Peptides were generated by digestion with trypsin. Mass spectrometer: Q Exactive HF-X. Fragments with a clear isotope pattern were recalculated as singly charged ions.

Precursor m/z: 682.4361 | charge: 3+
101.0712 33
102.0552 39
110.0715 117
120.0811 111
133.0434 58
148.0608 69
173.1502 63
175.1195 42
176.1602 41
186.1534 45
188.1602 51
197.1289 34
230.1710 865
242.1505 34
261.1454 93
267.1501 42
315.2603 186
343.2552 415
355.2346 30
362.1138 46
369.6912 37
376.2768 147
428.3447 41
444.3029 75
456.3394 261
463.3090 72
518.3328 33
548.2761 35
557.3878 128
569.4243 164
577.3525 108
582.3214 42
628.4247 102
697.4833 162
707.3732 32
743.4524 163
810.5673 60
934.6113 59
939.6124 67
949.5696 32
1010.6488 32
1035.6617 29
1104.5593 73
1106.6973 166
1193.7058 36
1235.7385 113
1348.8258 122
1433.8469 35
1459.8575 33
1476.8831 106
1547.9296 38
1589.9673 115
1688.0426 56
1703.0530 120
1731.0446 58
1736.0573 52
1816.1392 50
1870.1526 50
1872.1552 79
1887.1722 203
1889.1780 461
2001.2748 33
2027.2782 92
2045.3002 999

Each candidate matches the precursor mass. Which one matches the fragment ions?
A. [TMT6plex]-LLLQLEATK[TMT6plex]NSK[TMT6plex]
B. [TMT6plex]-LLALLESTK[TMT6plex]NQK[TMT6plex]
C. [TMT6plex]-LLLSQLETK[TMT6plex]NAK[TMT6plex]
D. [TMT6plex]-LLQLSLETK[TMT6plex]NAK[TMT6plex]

The answer is A, [TMT6plex]-LLLQLEATK[TMT6plex]NSK[TMT6plex]. Number of matched b and y ions: 19 for A, 5 for B, 7 for C and 7 for D.

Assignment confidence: 0.99
Matched peaks: 101.0712 is Imm-Q; 102.0552 is Imm-E; 230.1710 is whole tag; 315.2603 is a1; 343.2552 is b1; 355.2346 is LLQ internal; 376.2768 is y1; 428.3447 is a2; 456.3394 is b2; 463.3090 is y2; 518.3328 is y5^2+; 569.4243 is b3; 577.3525 is y3; 697.4833 is b4; 810.5673 is b5; 934.6113 is y4; 939.6124 is b6; 1010.6488 is b7; 1035.6617 is y5; 1106.6973 is y6; 1235.7385 is y7; 1348.8258 is y8; 1459.8575 is y9-17; 1476.8831 is y9; 1589.9673 is y10; 1703.0530 is y11; 2045.3002 is precursor